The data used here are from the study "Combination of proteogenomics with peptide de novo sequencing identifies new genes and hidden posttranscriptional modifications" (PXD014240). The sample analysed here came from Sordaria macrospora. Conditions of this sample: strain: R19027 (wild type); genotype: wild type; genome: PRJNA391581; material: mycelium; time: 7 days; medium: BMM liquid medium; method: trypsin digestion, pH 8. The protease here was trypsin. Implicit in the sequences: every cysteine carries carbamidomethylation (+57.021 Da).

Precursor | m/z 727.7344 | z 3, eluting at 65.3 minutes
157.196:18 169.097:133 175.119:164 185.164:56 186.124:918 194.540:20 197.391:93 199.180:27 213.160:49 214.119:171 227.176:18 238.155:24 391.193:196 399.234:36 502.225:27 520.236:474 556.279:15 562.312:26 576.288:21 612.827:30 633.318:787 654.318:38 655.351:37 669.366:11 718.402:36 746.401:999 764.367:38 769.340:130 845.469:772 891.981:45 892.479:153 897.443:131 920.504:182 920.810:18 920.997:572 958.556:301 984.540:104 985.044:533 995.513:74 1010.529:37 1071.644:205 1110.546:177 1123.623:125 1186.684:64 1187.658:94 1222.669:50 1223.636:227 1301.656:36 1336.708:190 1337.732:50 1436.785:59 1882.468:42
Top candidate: NVKGPVREDDILVLLESER
How sure: 99%
Molecular formula: C94H161N27O32
Calculated mass: 2180.1801 Da
Explained intensity: 71%
Bonds covered: 12 of 18
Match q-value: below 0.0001
Protein: 40S ribosomal protein S28 (SMACR_03312, A0A8S8ZXU8)
Residues: 44-62
Ions assigned:
| m/z | ion |
|---|---|
| 175.12 | y1 |
| 185.16 | int(LV-28) |
| 186.12 | a2 |
| 199.18 | int(IL-28) |
| 213.16 | int(LV) |
| 214.12 | b2 |
| 227.18 | int(IL) |
| 391.19 | y3 |
| 399.23 | b4 |
| 502.23 | y4-18 |
| 520.24 | y4 |
| 633.32 | y5 |
| 718.40 | b13(2+) |
| 746.40 | y6 |
| 845.47 | y7 |
| 891.98 | y15(2+) |
| 920.50 | y16(2+) |
| 958.56 | y8 |
| 984.54 | y17(2+) |
| 995.51 | b9 |
| 1071.64 | y9 |
| 1110.55 | b10 |
| 1186.68 | y10 |
| 1223.64 | b11 |
| 1336.71 | b12 |